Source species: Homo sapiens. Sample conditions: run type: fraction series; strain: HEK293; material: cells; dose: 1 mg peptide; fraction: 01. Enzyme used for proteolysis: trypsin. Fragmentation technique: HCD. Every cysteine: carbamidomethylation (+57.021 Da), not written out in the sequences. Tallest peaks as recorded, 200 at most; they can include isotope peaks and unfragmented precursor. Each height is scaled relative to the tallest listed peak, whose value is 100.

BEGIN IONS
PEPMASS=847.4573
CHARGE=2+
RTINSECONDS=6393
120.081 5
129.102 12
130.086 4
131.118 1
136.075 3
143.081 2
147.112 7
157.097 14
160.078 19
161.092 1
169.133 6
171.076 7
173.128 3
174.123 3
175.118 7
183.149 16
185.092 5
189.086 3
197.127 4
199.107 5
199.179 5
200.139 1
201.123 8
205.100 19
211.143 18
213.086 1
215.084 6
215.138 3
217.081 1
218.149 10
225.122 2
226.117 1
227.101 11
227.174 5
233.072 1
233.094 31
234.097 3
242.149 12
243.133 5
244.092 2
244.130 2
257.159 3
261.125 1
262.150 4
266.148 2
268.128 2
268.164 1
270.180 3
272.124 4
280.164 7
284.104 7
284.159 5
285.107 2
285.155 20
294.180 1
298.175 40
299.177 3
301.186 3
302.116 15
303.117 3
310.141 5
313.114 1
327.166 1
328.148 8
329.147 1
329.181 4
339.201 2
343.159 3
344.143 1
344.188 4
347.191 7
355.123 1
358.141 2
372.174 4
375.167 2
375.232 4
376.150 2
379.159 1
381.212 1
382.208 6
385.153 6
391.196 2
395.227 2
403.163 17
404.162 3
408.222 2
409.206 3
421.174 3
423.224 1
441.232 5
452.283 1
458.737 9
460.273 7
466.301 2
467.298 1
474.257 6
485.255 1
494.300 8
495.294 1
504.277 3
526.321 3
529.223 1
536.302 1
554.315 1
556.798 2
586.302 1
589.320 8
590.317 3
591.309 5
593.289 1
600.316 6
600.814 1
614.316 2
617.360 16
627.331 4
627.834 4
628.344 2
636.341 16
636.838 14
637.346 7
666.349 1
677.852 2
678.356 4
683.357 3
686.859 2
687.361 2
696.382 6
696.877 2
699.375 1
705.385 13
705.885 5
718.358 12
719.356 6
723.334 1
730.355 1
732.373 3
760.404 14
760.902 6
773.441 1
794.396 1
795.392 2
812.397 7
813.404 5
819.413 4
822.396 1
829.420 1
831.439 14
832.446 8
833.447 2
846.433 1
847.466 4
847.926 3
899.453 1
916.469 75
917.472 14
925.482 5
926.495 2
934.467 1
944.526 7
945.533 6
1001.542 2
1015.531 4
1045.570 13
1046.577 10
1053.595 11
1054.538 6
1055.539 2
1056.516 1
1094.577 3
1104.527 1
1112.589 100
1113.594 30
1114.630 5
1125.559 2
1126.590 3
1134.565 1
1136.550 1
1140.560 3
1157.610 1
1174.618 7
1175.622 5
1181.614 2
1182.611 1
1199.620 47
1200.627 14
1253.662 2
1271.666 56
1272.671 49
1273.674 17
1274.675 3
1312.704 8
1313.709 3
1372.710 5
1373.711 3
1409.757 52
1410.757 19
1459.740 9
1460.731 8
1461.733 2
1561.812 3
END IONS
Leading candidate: [Carbamyl]-LQPLSPVPSDIEISR, probability 99%
Modified residues: carbamylation on the N-terminus; Elemental formula: C74H124N20O25; Monoisotopic mass: 1692.9046 Da; Mass error: -2.7 ppm; Matched intensity: 47%; Bonds covered: 13 of 14; Protein's organism: Homo sapiens; Precursor neutral mass: 1692.900 Da; Residues the ladder does not order: S9-D10
Marked peaks:
175.118,y1
262.150,y2
375.232,y3
504.277,y4
617.360,y5
819.413,y7
916.469,y8
458.737,y8++
1015.531,y9
1112.589,y10
556.798,y10++
1199.620,y11
600.316,y11++
1312.704,y12
1409.757,y13
705.385,y13++
157.097,b1
285.155,b2
382.208,b3
495.294,b4
1094.577,y10-H2O
1181.614,y11-H2O
591.309,y11-H2O++
696.382,y13-H2O++
760.404,y14-H2O++
268.128,b2-NH3
129.102,a1
257.159,a2
467.298,a4
169.133,internal-PV-CO
173.128,internal-LS-CO
183.149,internal-PL-CO
185.092,internal-SP
197.127,internal-PV
201.123,internal-LS
211.143,internal-PL
215.138,internal-IE-CO
225.122,internal-IE-H2O
226.117,internal-QP
243.133,internal-IE
266.148,internal-SPV-H2O
280.164,internal-PLS-H2O
284.159,internal-SPV
294.180,internal-PVP
298.175,internal-PLS
339.201,internal-QPL
381.212,internal-SPVP
395.227,internal-PLSP
299.177,internal-PLS 13C
600.814,y11++ 13C
696.877,y13-H2O++ 13C
705.885,y13++ 13C
760.902,y14-H2O++ 13C
917.472,y8 13C
1113.594,y10 13C
1182.611,y11-H2O 13C
1200.627,y11 13C
1313.709,y12 13C
1410.757,y13 13C
Further peaks fit a co-eluting peptide: MTSTPETLLEEIEAK/2 at m/z 846.42, with y1 147.112, y2 218.149, b2 233.094, y3 347.191, b4 421.174, y4 460.273, y5 589.320, y6 718.358, y7 831.439, y8 944.526, y9 1045.570, y10 1174.618, y11 1271.666, y12 1372.710, y13 1459.740